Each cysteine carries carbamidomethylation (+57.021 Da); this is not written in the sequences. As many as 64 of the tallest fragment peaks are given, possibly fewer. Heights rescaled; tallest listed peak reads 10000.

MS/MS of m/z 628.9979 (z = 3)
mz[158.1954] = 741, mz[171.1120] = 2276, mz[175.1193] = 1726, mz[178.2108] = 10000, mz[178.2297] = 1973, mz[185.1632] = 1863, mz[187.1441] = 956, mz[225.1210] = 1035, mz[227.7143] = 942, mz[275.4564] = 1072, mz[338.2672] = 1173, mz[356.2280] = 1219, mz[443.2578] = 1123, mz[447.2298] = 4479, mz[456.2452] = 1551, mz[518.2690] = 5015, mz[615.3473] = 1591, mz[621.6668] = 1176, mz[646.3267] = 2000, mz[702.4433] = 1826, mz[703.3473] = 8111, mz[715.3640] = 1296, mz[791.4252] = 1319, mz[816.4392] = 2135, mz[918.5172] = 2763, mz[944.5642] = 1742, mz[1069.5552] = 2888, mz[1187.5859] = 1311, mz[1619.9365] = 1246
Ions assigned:
- 171.1120: b2
- 175.1193: y1
- 356.2280: IK[GG] internal
- 447.2298: y4
- 456.2452: b5
- 518.2690: y5
- 646.3267: y6
- 703.3473: y7
- 715.3640: y12++
- 791.4252: y14-H2O++
- 816.4392: y8
- 1069.5552: b9
- 1187.5859: y11
Candidate peptides:
* GLDGIK[GG]ELEIGQAGSQR, secure
Chemical formula: C78H133N25O29; Monoisotopic mass: 1883.9701 Da; Error: +0.9 ppm; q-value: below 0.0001; Taxon: Homo sapiens; Order not shown by the fragments: G1-L2, D3-I5, E7-E9, G14-Q16

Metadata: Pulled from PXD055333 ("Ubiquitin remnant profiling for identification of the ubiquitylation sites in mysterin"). The sample derives from Homo sapiens. Sample conditions: strain: HEK293T; material: cells; genotype: mysterin RING finger mutant (H4014N) overexpression; extract: K-ε-GG ubiquitin remnant peptide enrichment. Digested with trypsin. Instrument: Orbitrap Fusion Lumos (fragmentation by HCD).